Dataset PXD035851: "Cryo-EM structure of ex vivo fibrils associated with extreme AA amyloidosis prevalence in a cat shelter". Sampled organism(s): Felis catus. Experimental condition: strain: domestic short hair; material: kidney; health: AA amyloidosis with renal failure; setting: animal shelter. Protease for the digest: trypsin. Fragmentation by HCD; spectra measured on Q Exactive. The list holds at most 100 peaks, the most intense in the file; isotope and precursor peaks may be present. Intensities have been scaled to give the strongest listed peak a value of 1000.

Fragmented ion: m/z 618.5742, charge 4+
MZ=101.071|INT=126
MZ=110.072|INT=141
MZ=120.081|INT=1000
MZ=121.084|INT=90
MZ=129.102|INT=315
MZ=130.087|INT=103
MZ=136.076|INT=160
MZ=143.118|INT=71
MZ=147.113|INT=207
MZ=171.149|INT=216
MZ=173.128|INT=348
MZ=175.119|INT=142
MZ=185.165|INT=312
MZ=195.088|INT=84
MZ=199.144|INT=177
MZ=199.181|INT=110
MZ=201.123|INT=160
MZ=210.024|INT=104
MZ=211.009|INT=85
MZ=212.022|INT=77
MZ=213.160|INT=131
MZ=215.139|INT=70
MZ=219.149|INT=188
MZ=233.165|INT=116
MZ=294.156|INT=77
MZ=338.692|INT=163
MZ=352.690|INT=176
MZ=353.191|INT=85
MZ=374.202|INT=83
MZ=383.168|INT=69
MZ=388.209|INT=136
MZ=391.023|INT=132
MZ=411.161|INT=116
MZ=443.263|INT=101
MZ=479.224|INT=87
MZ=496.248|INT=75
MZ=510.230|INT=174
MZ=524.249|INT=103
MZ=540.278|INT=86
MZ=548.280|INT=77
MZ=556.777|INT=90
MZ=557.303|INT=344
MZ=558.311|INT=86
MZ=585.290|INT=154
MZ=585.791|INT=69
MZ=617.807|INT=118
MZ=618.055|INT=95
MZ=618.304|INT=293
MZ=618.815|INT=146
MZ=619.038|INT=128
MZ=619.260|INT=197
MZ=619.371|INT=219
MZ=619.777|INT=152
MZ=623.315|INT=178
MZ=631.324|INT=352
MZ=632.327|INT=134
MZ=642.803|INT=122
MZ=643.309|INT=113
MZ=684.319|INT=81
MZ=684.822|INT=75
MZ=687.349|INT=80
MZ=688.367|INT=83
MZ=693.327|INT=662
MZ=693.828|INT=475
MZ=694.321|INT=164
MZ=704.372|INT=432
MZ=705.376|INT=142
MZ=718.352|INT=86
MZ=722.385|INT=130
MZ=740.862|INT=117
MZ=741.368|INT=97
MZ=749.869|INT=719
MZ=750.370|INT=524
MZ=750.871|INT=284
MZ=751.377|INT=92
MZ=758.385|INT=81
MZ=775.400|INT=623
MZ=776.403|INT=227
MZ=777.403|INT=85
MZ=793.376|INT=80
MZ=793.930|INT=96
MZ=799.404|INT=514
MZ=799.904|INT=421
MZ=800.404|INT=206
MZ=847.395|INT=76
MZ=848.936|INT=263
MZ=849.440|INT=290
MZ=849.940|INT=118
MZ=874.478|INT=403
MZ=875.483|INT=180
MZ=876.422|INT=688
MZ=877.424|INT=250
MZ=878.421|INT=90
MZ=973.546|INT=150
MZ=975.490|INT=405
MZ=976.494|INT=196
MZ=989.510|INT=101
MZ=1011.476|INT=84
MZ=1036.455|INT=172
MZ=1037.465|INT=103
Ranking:
1. SKGAVNFAVVITDGHVTGSPC[+57.0215]GGIK: 0.99
PTMs: carbamidomethylation on C21
Elemental formula: C107H175N31O34S
Monoisotopic mass: 2470.2638 Da
Explained intensity: 71%
Protein's organism: Felis catus
Measured neutral mass: 2470.268 Da
Annotated peaks: 110.072 imm H; 120.081 imm F; 121.084 imm F isotope; 129.102 y1-H2O; 130.087 y1-NH3; 147.113 y1; 171.149 int. VV-CO; 173.128 int. VT-CO; 185.165 int. VI-CO; 195.088 int. GH; 199.144 int. VV; 201.123 int. VT; 213.160 int. VI; 215.139 int. IT; 294.156 int. GHV; 352.690 b7++; 353.191 b7++ isotope; 388.209 b8++; 411.161 int. TDGH; 443.263 b5; 540.278 b6-NH3; 556.777 y11++; 557.303 b6; 558.311 b6 isotope; 585.290 y12++; 585.791 y12++ isotope; 631.324 y6; 632.327 y6 isotope; 642.803 y13++; 643.309 y13++ isotope; 684.319 y14-H2O++; 684.822 y14-H2O++ isotope; 687.349 b7-NH3; 693.327 y14++; 693.828 y14++ isotope; 704.372 b7; 705.376 b7 isotope; 718.352 y7; 740.862 y15-H2O++; 741.368 y15-H2O++ isotope; 749.869 y15++; 750.370 y15++ isotope; 750.871 y15++ 2nd isotope; 751.377 y15++ 3rd isotope; 758.385 b8-NH3; 799.404 y16++; 799.904 y16++ isotope; 800.404 y16++ 2nd isotope; 848.936 y17++; 849.440 y17++ isotope; 849.940 y17++ 2nd isotope; 874.478 b9; 875.483 b9 isotope; 876.422 y9; 877.424 y9 isotope; 878.421 y9 2nd isotope; 973.546 b10; 975.490 y10; 976.494 y10 isotope